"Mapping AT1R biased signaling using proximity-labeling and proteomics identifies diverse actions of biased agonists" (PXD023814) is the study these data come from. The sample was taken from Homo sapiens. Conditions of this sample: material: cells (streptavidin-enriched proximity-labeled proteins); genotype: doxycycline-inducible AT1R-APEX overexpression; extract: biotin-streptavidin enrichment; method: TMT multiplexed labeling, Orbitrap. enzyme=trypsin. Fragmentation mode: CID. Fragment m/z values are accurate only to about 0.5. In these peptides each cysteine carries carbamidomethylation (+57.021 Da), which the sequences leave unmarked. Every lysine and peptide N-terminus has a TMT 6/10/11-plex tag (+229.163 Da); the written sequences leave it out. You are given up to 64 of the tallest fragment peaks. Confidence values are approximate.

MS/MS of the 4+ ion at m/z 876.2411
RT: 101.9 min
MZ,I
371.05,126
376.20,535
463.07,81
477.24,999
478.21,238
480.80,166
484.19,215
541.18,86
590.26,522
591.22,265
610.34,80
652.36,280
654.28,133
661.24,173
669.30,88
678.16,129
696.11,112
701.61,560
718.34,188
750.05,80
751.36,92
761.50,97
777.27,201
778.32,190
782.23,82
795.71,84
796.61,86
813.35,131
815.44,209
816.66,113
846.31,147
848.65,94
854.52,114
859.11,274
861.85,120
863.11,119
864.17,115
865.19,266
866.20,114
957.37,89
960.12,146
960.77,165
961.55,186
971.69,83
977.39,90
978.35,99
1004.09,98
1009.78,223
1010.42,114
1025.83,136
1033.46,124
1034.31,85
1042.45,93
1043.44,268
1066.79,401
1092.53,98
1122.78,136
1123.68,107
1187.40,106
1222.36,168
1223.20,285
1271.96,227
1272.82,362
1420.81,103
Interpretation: ETMSVSLNQTVTQLQQLLQAVNQQLTK (good)
Formula: C145[13C]8H263N39[15N]2O49S | Mass error: +2.1 ppm | Explained intensity: 33% | Bonds covered: 11 of 26 | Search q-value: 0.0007 | Protein match: Kinectin (KTN1, Q86UP2) | Location: 1322-1348 | Species: Homo sapiens
Identified fragments: 376.20 is y1; 477.24 is y2; 590.26 is y3; 718.34 is y4; 678.16 is b4; 777.27 is b5; 977.39 is b7; 1009.78 is b16^2+; 1122.78 is b18^2+; 1222.36 is b20^2+; 1271.96 is b21^2+; 846.31 is y5 or b6-H2O; 1042.45 is y16^2+ or y7-NH3; 478.21 is y2 13C